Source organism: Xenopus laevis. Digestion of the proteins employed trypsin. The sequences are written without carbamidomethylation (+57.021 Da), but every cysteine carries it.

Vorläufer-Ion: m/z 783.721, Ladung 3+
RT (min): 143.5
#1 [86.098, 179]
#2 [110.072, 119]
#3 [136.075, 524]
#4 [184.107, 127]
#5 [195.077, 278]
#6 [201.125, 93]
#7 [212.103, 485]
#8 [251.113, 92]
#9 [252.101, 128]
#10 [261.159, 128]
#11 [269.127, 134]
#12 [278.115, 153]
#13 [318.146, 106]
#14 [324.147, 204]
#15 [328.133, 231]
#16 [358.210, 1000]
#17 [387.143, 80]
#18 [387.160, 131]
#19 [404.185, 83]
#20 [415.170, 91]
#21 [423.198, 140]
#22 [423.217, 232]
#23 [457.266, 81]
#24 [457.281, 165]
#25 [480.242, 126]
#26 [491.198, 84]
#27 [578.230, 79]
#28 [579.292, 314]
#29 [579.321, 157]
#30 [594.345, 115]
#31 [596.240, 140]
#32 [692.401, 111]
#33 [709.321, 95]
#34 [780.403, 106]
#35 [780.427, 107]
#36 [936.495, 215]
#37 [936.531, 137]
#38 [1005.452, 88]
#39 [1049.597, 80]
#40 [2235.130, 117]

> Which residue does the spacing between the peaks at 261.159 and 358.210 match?
The step is 97.051; proline (P) has residue mass 97.053 and matches it.

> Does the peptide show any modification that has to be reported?
No modification to report.

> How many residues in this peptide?
The peptide is 20 residues long.

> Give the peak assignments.
| m/z | ion |
|---|---|
| 261.16 | y2 |
| 358.21 | y3 |
| 457.28 | y4 |
| 594.35 | y5 |
| 780.43 | y6 |
| 936.50 | y8 |
| 1049.60 | y9 |
| 2235.13 | y19 |
| 212.10 | b2 |
| 269.13 | b3 |
| 195.08 | b2-NH3 |
| 251.11 | b3-H2O |
| 252.10 | b3-NH3 |
| 415.17 | b4-NH3 |
| 578.23 | b5-NH3 |
| 1005.45 | b9-H2O |
| 184.11 | a2 |
| 278.12 | int. YN |
| 318.15 | int. PGY |
| 324.15 | int. WH |
| 423.22 | int. VWH |
| 480.24 | int. GVWH |
| 596.24 | int. PGYYD |
| 709.32 | int. PGYYDI |
| 86.10 | imm(L/I) |
| 110.07 | imm(H) |
| 136.08 | imm(Y) |

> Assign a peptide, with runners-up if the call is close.
NPGYYDIEAYNLGVWHVPNK (firm)

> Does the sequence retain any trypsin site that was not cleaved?
No missed sites.